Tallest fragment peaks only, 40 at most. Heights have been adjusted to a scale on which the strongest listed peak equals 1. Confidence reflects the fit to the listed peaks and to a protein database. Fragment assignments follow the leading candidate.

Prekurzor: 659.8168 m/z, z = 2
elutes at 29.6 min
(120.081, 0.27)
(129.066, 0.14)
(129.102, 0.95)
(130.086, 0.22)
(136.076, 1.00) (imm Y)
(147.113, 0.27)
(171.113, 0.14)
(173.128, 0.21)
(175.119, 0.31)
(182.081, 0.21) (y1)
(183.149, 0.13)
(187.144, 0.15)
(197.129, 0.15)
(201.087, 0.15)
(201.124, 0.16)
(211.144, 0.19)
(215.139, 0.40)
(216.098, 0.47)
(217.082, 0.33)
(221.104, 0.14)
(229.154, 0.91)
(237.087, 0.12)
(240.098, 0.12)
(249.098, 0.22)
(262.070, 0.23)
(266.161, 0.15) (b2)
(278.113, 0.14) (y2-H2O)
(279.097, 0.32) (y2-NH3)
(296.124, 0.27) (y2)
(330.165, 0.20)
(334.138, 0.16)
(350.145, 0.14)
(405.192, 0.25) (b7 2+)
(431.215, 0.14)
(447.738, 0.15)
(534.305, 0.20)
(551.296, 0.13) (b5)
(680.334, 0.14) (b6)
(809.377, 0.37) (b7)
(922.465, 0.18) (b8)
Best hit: HKDVAEEITNY
Confidence: 0.99
Mods: none
Precursor mass error: -0.8 ppm
Bonds covered: 7 of 10
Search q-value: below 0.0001
From protein: Spectrin beta chain, non-erythrocytic 1 (Sptbn1, Q62261)
Species: Mus musculus
Precursor neutral mass: 1317.619 Da
Specificity: one end was not made by the enzyme
Stretches of unproven order: H1-K2, D3-A5

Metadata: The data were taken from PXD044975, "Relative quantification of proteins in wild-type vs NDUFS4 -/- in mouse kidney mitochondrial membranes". The sample material stems from Mus musculus. Conditions of this sample: material: kidney mitochondrial membranes; genotype: Ndufs4 knockout (-/-); health: Leigh syndrome model; time: age 4-5 weeks. The protease used was trypsin. Measured on Q Exactive HF (HCD).